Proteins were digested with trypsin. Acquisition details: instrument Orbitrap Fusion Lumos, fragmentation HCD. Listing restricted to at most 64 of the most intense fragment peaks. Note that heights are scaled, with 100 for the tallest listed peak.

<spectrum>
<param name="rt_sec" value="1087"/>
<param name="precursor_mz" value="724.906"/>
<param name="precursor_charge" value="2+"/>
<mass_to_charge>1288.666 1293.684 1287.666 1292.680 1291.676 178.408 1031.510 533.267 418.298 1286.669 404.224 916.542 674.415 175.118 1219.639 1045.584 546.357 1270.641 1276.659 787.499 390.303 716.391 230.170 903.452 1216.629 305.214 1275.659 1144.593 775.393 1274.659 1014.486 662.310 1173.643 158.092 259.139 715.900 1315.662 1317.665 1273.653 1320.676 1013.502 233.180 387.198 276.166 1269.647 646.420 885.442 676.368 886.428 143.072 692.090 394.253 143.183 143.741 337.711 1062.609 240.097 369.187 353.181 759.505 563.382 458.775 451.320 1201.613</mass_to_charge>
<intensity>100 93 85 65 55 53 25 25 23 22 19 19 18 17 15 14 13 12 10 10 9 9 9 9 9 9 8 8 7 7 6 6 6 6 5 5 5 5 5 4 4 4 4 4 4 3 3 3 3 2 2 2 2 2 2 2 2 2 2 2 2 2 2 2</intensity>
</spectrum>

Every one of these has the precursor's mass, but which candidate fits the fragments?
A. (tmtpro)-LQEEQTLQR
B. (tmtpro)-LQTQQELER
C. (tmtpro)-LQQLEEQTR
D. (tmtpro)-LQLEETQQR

Answer: C, (tmtpro)-LQQLEEQTR. The b and y ions that match come to 5 for A, 5 for B, 15 for C and 5 for D.

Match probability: 99%
Fragment assignments: {"y1-17": 158.09, "y1": 175.12, "y2-17": 259.14, "y2": 276.17, "tag ion": 305.21, "y3-17": 387.20, "a1": 390.30, "y3": 404.22, "b1": 418.30, "y4": 533.27, "b2": 546.36, "a3": 646.42, "y5": 662.31, "b3": 674.42, "precursor-18^2": 715.90, "precursor-17^2": 716.39, "a4": 759.51, "y6": 775.39, "b4": 787.50, "y7-18": 885.44, "y7-17": 886.43, "y7": 903.45, "b5": 916.54, "y8-18": 1013.50, "y8-17": 1014.49, "y8": 1031.51, "b6": 1045.58, "b7": 1173.64}